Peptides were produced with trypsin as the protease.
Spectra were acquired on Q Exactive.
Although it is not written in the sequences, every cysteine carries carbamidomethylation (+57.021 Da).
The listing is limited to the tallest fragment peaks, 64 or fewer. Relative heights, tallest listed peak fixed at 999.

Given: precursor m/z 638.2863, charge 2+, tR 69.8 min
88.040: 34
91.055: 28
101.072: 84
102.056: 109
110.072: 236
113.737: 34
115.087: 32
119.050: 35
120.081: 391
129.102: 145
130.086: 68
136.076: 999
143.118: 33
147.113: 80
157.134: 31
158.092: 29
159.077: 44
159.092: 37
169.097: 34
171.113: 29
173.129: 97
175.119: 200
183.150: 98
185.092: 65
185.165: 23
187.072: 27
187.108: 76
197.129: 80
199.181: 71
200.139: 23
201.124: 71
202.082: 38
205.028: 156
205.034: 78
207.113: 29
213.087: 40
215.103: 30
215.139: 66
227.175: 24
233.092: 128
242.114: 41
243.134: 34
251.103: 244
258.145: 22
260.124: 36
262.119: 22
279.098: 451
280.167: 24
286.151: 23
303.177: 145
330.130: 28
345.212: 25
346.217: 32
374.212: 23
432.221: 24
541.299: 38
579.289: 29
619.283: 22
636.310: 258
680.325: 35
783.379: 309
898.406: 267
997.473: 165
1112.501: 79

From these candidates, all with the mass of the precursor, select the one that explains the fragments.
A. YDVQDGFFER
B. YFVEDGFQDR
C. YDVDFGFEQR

YDVDFGFEQR, candidate C.

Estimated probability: 0.99
Fragment assignments: 88.040 [D immonium]; 101.072 [Q immonium]; 102.056 [E immonium]; 120.081 [F immonium]; 136.076 [Y immonium]; 158.092 [y1-NH3]; 175.119 [y1]; 187.108 [int(DV-CO)]; 215.103 [int(DV)]; 251.103 [a2]; 279.098 [b2]; 286.151 [y2-NH3]; 303.177 [y2]; 330.130 [int(DVD)]; 432.221 [y3]; 579.289 [y4]; 619.283 [y5-NH3]; 636.310 [y5]; 783.379 [y6]; 898.406 [y7]; 997.473 [y8]; 1112.501 [y9]